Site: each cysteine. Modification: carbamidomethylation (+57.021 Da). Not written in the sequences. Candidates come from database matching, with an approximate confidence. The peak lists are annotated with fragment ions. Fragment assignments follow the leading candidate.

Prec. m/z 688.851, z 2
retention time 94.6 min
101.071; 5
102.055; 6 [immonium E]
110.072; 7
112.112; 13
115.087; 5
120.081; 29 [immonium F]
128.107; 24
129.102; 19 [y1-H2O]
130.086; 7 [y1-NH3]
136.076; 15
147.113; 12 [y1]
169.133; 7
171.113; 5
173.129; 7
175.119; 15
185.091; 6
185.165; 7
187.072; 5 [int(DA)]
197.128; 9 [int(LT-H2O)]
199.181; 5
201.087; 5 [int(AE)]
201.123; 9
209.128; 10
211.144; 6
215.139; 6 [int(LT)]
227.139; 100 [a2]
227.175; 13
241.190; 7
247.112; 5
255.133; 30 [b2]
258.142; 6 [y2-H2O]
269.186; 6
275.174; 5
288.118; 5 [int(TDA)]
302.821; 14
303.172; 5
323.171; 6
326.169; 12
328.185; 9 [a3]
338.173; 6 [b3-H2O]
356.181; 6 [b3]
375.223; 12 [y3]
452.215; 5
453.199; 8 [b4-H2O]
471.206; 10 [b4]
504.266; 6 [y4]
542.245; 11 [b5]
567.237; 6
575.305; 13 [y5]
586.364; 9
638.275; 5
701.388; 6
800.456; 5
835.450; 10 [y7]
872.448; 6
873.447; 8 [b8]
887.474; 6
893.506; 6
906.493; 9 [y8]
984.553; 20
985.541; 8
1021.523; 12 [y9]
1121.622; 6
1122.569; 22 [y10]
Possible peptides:
  [+26.0157]-DLTDAFLAEVEK 85%
  other 15%
Modifications: an acetaldehyde adduct on the N-terminus | Monoisotopic mass: 1375.6871 Da | Intensity explained: 55% | Bond coverage: 8 of 11 | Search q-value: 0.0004 | Observed mass: 1375.687 Da

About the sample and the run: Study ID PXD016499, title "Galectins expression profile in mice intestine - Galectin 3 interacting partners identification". The sample originates from Mus musculus. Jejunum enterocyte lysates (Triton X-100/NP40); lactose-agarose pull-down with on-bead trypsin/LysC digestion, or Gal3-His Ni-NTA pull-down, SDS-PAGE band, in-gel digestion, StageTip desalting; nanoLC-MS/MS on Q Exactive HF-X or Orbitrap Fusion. Sample conditions: strain: C57BL/6; material: jejunum enterocytes. Proteolysis was carried out with trypsin. Fragmented using HCD.